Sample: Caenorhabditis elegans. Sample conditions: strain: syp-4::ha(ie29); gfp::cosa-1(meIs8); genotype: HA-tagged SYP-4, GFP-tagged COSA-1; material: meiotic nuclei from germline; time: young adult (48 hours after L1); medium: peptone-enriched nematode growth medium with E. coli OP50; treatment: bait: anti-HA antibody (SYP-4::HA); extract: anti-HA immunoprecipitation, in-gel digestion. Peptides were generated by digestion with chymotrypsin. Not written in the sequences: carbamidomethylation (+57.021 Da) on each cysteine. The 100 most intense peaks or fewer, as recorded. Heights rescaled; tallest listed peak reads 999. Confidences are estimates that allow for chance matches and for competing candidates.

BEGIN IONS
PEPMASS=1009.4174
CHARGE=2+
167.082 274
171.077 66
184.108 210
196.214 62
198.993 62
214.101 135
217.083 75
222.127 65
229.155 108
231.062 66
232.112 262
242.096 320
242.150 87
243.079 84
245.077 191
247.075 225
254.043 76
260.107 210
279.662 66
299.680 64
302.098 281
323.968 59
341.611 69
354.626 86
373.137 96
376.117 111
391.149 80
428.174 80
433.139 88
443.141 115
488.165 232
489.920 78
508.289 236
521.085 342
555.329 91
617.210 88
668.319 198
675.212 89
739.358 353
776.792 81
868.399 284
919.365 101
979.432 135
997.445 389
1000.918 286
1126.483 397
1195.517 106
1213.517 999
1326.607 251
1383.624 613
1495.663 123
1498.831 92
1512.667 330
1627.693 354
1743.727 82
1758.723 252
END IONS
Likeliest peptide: QMMDEGLSEEEACGRIY (0.99)
Theoretical neutral mass: 2016.8227 Da | Matched intensity: 71% | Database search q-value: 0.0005 | Protein: Malic enzyme (men-1, Q9U296) | Precursor neutral mass: 2016.820 Da | Peptide ends: one end was not made by the enzyme
Identified fragments: y4 508.29, y5 668.32, y6 739.36, y7 868.40, y8 997.45, y9 1126.48, y10 1213.52, y11 1326.61, y12 1383.62, y13 1512.67, y14 1627.69, y15 1758.72, b2 260.11, b3 391.15, y8-H2O 979.43, y10-H2O 1195.52, b2-H2O 242.10, b2-NH3 243.08, b3-H2O 373.14, b4-H2O 488.17, b5-H2O 617.21, b6-NH3 675.21, a2 232.11, int SE 217.08, int DE 245.08, int MD 247.08, int DEG 302.10, int MDE 376.12, int MDEG 433.14